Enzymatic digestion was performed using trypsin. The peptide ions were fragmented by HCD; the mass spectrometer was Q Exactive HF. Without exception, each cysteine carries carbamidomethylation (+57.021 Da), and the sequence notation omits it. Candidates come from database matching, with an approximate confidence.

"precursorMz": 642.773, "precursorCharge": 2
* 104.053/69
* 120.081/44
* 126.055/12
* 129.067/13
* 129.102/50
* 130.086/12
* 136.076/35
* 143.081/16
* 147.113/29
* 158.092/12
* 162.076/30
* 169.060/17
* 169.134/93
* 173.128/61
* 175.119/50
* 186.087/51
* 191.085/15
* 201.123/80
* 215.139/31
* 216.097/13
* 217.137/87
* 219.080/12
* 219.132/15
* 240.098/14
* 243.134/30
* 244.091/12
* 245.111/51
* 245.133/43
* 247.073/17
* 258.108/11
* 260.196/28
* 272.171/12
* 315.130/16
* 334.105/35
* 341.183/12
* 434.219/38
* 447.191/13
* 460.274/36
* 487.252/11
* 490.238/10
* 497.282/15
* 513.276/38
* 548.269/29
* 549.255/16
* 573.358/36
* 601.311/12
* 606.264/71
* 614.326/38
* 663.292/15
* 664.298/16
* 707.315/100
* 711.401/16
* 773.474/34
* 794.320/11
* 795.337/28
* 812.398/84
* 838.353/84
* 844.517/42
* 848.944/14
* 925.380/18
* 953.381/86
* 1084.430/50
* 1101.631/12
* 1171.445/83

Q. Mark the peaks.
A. 104.05: immonium M | 158.09: y1-NH3 | 173.13: a2 | 175.12: y1 | 201.12: b2 | 334.11: int. SMD | 434.22: y3 | 447.19: b4 | 606.26: y5 | 707.32: y6 | 838.35: y7 | 953.38: y8 | 1084.43: y9 | 1171.45: y10

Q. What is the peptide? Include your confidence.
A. ISMDMTGDMQR
Certainty: firm, 99%